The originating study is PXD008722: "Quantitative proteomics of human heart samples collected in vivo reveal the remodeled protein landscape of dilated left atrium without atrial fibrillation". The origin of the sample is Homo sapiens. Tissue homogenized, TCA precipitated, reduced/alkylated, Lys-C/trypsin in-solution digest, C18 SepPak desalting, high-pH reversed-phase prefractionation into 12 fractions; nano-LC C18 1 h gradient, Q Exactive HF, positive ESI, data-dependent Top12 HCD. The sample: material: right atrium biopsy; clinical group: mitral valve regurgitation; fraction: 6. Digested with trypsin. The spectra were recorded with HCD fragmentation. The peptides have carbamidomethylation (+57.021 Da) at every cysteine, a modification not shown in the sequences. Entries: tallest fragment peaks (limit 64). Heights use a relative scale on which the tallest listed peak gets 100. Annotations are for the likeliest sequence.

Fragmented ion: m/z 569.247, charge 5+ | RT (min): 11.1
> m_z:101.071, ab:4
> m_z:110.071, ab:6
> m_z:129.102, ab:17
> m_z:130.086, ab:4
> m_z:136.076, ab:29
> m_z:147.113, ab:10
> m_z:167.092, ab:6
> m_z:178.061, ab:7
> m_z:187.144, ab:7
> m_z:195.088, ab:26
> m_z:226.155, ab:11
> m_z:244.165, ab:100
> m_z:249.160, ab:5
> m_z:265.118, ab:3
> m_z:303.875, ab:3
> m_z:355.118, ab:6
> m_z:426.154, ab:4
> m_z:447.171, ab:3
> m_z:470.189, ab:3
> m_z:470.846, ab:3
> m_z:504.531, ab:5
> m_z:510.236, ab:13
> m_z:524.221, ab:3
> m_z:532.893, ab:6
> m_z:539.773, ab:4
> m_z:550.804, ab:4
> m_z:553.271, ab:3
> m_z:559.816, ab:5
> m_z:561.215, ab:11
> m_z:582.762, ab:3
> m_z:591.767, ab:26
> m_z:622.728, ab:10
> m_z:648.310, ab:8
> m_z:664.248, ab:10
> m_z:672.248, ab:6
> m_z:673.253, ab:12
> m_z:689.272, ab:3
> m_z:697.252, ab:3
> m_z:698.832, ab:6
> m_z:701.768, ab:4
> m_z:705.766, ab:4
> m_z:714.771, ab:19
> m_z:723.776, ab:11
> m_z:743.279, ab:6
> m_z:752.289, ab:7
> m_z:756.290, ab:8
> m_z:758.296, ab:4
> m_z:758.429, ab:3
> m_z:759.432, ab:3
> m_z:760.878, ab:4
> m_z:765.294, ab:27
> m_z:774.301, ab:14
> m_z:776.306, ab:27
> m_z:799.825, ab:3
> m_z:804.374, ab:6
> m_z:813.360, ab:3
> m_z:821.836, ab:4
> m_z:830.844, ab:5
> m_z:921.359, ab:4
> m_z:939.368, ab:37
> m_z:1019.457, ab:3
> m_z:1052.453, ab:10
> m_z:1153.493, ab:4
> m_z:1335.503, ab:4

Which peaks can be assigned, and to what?
147.113: y1, 244.165: y2, 553.271: y5, 804.374: y8, 1019.457: y10, 510.236: y10(2+), 591.767: y11(2+), 648.310: y12(2+), 698.832: y13(2+), 195.088: b2, 355.118: b3, 178.061: b3(2+), 426.154: b4, 622.728: b11(2+), 673.253: b12(2+), 723.776: b13(2+), 774.301: b14(2+), 830.844: b15(2+), 129.102: y1-H2O, 130.086: y1-NH3, 226.155: y2-H2O, 582.762: y11-H2O(2+), 664.248: b12-H2O(2+), 714.771: b13-H2O(2+), 765.294: b14-H2O(2+), 821.836: b15-H2O(2+), 167.092: a2, 447.171: internal-HGHD, 101.071: Imm-Q, 110.071: Imm-H, 136.076: Imm-Y

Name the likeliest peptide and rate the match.
GHCANSCERGDTTTLYSQGGHGHDPK
Est. probability: 0.99
Close rivals: none close

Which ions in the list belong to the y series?
y1, y2, y5, y8, y10, y11, y12 and y13.